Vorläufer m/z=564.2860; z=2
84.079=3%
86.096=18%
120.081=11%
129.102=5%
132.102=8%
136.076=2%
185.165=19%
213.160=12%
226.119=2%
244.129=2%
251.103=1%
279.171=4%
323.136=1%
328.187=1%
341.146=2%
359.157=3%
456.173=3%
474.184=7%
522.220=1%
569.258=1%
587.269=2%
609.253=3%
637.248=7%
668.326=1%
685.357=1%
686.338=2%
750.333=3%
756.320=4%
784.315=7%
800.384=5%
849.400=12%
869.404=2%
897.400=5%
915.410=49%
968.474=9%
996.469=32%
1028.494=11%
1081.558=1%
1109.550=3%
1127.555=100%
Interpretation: VLDDKDYFL
Match probability: 0.99
Not ruled out: none in contention
Modifications: none; Chemical formula: C53H78N10O17; Theoretical neutral mass: 1126.5546 Da; Intensity explained: 59%; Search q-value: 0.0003; Organism: Homo sapiens; Observed mass: 1126.557 Da; Order not shown by the fragments: K5-D6
Matched peaks: 132.102 y1, 279.171 y2, 685.357 y5, 800.384 y6, 915.410 y7, 1028.494 y8, 213.160 b2, 328.187 b3, 686.338 b6, 849.400 b7, 996.469 b8, 897.400 y7-H2O, 668.326 b6-H2O, 185.165 a2, 968.474 a8, 244.129 internal DK, 359.157 internal DDK, 474.184 internal DDKD, 522.220 internal DKDY, 86.096 L/I immonium, 120.081 F immonium, 136.076 Y immonium

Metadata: The sample analysed here came from Homo sapiens. Sample details: run type: fraction series; strain: SK-N-MC expressing HLA-A*02:01; material: cells; health: Ewing sarcoma; treatment: untreated; extract: HLA class I peptides (bb7.2 immunoprecipitation); fraction: 6. Keep in mind that nobody digested this sample with a protease before measuring it. Mass spectrometer used: Orbitrap Fusion.